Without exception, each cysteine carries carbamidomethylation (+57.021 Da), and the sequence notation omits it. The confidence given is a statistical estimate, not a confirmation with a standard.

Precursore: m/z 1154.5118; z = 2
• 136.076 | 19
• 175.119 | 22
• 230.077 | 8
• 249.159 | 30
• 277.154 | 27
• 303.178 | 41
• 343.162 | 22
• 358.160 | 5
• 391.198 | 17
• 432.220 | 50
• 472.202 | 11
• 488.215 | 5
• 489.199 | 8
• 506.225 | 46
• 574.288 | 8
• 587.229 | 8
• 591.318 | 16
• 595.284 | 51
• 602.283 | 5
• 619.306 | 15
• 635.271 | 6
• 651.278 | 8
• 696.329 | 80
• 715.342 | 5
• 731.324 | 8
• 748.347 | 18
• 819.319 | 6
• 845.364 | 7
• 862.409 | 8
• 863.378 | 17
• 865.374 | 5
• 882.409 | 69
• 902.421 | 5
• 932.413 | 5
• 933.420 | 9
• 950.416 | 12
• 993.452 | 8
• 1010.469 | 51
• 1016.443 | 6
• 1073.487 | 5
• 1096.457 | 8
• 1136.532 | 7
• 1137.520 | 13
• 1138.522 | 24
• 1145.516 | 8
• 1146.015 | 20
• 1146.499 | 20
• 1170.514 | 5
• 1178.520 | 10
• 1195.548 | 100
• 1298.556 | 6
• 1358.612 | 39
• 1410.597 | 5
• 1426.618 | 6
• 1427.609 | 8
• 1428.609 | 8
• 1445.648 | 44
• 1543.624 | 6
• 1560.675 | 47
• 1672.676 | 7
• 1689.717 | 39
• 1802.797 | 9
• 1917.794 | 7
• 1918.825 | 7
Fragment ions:
| m/z | ion |
|---|---|
| 175.119 | y(1) +R |
| 303.178 | y(2) +Q |
| 432.220 | y(3) +E |
| 595.284 | y(4) +Y |
| 696.329 | y(5) +T |
| 882.409 | y(6) +W |
| 1010.469 | y(7) +Q |
| 1138.522 | y(8) +Q |
| 1195.548 | y(9) +G |
| 1358.612 | y(10) +Y |
| 1445.648 | y(11) +S |
| 1560.675 | y(12) +D |
| 1689.717 | y(13) +E |
| 845.364 | y(13)²⁺ |
| 1802.797 | y(14) +L |
| 1016.443 | y(16)²⁺ +ND |
| 277.154 | b(2) +YL |
| 391.198 | b(3) +N |
| 506.225 | b(4) +D |
| 619.306 | b(5) +L |
| 748.347 | b(6) +E |
| 863.378 | b(7) +D |
| 950.416 | b(8) +S |
| 1298.556 | b(11) +YGQ |
| 1426.618 | b(12) +Q |
| 865.374 | y(6)-NH3 |
| 993.452 | y(7)-NH3 |
| 1178.520 | y(9)-NH3 |
| 1428.609 | y(11)-NH3 |
| 1672.676 | y(13)-NH3 |
| 488.215 | b(4)-H2O |
| 489.199 | b(4)-NH3 |
| 602.283 | b(5)-NH3 |
| 731.324 | b(6)-NH3 |
| 1096.457 | b(9)-NH3 |
| 249.159 | a(2) |
| 591.318 | a(5) |
| 1145.516 | precursor-H2O²⁺ |
| 230.077 | int ND |
| 343.162 | int LND |
| 358.160 | int DLE |
| 472.202 | int NDLE |
| 136.076 | Imm-Y |
| 1146.015 | precursor-H2O²⁺ iso1 |
Ranking:
  YLNDLEDSYGQQWTYEQR	secure, 99%
PTMs: none; Precursor mass error: +0.5 ppm; Intensity explained: 88%; Bond coverage: 16 of 17; Order not fixed by the main ion series: Y1-L2

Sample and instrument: Fragmentation was carried out by HCD. The peptides are synthetic standards.